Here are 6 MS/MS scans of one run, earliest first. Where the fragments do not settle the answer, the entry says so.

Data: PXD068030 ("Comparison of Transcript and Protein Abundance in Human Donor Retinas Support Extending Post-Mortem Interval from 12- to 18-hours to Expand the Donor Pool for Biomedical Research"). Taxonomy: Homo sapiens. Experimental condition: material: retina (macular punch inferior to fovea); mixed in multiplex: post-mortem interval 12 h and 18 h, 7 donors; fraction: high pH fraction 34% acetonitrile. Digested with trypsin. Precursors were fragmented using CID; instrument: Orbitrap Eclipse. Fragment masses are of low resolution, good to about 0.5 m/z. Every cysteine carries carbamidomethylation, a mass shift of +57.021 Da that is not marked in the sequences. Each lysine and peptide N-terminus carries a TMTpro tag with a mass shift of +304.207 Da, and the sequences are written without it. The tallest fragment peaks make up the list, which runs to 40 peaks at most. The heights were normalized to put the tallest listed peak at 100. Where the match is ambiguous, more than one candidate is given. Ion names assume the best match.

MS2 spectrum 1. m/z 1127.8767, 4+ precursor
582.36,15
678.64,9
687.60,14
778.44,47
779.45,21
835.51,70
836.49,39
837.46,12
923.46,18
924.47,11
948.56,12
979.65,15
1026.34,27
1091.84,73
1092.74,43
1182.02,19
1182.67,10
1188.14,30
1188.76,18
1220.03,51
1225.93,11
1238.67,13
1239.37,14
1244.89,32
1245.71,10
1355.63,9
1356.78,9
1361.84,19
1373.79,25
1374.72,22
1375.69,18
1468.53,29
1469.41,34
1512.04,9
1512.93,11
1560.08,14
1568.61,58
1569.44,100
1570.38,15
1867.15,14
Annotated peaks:
y2: 582.36
y10^2: 687.60
y4: 778.44
y4 isotope: 779.45
y5: 835.51
y5 isotope: 836.49
b6: 923.46
b6 isotope: 924.47
y6: 948.56
b17^2: 1026.34
b18^2: 1091.84
b20-18^2: 1188.14
y10-17: 1356.78
y10: 1373.79
y10 isotope: 1374.72
b25^2: 1468.53
b26^2: 1512.04
b27^2: 1568.61
Rank 1: N[+0.9840]SFGVIPSTPLAIHTPLMPNQSIDVSLPLNTLGPVMK [70%]

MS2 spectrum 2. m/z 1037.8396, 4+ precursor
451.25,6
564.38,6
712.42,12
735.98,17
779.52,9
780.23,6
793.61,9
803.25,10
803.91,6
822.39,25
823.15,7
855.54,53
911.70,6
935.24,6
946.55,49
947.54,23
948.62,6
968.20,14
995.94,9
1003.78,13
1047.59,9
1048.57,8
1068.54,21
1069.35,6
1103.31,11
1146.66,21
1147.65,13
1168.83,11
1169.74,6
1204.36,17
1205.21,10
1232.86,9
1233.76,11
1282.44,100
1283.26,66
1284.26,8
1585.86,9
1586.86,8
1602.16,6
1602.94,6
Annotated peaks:
y1: 451.25
y2: 564.38
y13^2: 793.61
b15^2: 911.70
y6: 946.55
y6 isotope: 947.54
b16^2: 968.20
b17^2: 1003.78
y7: 1047.59
b20^2: 1103.31
y8: 1146.66
y8 isotope: 1147.65
b21^2: 1168.83
b22^2: 1204.36
b23^2: 1232.86
b24^2: 1282.44
y13: 1585.86
y13 isotope: 1586.86
b31^2: 1602.16
Rank 1: LLLADEN[+0.9840]GHVGGLNLLAAGAMAGVPAASLVTPADVIK [50%]; alternatively LLLADENGHVGGLN[+0.9840]LLAAGAMAGVPAASLVTPADVIK [25%]
Too few site-determining ions to place the modification firmly.

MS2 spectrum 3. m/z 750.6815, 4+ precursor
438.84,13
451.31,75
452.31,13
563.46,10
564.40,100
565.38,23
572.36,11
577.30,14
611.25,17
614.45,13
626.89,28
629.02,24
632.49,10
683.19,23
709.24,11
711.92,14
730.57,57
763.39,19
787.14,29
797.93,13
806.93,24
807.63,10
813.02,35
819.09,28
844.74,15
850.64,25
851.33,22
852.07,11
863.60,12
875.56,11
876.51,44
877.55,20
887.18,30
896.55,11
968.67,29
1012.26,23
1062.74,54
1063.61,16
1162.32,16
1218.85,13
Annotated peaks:
y1: 451.31
y1 isotope: 452.31
y2: 564.40
y2 isotope: 565.38
b3-18 or y9^2: 614.45
b3: 632.49
b11^2: 730.57
b4: 763.39
b12^2: 787.14
y13^2: 806.93
b13^2: 851.33
y14^2: 863.60
b5: 876.51
b5 isotope: 877.55
b14^2: 887.18
b15^2: 968.67
b16^2: 1012.26
y18^2: 1062.74
b20^2: 1162.32
b21^2: 1218.85
Rank 1: IITMLPTSINAIEAYSGAN[+0.9840]GILK [70%]

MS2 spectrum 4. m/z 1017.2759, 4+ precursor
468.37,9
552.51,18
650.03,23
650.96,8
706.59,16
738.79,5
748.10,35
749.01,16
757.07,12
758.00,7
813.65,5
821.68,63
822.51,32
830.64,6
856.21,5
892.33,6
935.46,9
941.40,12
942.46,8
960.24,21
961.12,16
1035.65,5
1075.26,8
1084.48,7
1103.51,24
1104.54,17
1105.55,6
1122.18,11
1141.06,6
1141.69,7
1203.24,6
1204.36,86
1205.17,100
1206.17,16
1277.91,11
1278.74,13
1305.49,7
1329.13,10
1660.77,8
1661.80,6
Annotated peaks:
y6^2: 468.37
y8^2: 552.51
b9^2: 650.03
b10^2: 706.59
b11^2: 757.07
y6: 935.46
b6: 941.40
b6 isotope: 942.46
y15^2: 960.24
y8: 1103.51
y8 isotope: 1104.54
b18^2: 1203.24
y19^2: 1204.36
y20^2: 1277.91
Rank 1: LGSN[+0.9840]TYPFLLTFPDYLPCSVMLQPAPQDSGK [80%]

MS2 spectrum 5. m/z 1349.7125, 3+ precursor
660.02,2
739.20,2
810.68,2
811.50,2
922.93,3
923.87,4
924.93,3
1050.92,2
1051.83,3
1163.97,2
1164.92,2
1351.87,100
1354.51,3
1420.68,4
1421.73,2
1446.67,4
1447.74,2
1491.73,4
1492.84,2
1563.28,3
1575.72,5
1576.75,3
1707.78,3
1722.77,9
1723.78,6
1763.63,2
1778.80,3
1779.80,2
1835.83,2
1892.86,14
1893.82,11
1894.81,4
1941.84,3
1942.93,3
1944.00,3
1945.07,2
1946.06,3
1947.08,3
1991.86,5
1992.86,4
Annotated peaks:
b11: 1420.68
b11 isotope: 1421.73
y10: 1446.67
y10 isotope: 1447.74
b12: 1491.73
b12 isotope: 1492.84
y11: 1575.72
y11 isotope: 1576.75
b14: 1707.78
y12: 1722.77
y12 isotope: 1723.78
b15: 1778.80
b15 isotope: 1779.80
y13: 1835.83
y14: 1892.86
y14 isotope: 1893.82
b16: 1941.84
b16 isotope: 1942.93
y15: 1991.86
y15 isotope: 1992.86
Rank 1: FQSAAIGALQEASEAYLVGLFEDTNLCAIHAK with an M+1 precursor [70%]; alternatively FQ[+0.9840]SAAIGALQEASEAYLVGLFEDTNLCAIHAK [5%]

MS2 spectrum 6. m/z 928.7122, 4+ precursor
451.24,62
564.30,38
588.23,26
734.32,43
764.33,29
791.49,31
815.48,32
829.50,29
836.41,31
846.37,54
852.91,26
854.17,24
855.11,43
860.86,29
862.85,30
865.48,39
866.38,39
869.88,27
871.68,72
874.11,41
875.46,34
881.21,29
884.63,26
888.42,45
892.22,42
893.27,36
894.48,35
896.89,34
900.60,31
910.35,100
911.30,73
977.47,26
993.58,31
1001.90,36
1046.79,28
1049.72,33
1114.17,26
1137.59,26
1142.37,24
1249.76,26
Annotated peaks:
y3: 451.24
y4: 564.30
y6: 764.33
y17^2: 860.86
y7: 865.48
b5-17: 875.46
b6: 993.58
b18^2: 1142.37
b21^2: 1249.76
Rank 1: LADQCTGLQGFLVFHSFGGGTGSGFTSLLM[+15.9949]ER with an M+1 precursor [65%]; alternatively LADQCTGLQ[+0.9840]GFLVFHSFGGGTGSGFTSLLM[+15.9949]ER [5%]
The 1 Da shift has two readings: isotope or deamidation.